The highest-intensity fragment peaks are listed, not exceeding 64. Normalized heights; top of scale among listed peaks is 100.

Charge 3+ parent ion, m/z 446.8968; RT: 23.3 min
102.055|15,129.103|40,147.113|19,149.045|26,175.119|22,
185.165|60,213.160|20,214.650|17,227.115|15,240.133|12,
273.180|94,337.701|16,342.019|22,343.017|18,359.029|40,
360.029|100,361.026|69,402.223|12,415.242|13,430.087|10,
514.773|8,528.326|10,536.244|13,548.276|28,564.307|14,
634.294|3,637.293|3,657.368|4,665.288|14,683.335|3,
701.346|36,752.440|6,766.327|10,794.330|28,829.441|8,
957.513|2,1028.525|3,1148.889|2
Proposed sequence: SRYEEELRTR (confidence 0.99)
PTMs: none; Molecular formula: C55H91N19O20; Calculated monoisotopic mass: 1337.6688 Da; Cleavages seen: 5 of 9; Residues the ladder does not order: S1-R2, Y3-E4, L7-T9
Fragment assignments: y(1) = 175.119; y(4)(2+) = 273.180; y(5)(2+) = 337.701; y(6)(2+) = 402.223; y(8)(2+) = 548.276; b(4) = 536.244; b(5) = 665.288; b(6) = 794.330; y(3)-NH3 = 415.242; y(4)-NH3 = 528.326; y(5)-NH3 = 657.368; b(2)-NH3 = 227.115; a(5) = 637.293; E immonium = 102.055

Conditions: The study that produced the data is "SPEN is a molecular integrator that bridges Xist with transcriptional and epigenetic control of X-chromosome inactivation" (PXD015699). Organism of origin: Mus musculus. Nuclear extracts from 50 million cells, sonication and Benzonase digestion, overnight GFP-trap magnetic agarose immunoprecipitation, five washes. Recorded for this sample: material: nuclear extract; extract: GFP-trap immunoprecipitate. Enzyme used for proteolysis: trypsin. MS instrument: Q Exactive HF-X | fragmentation: HCD.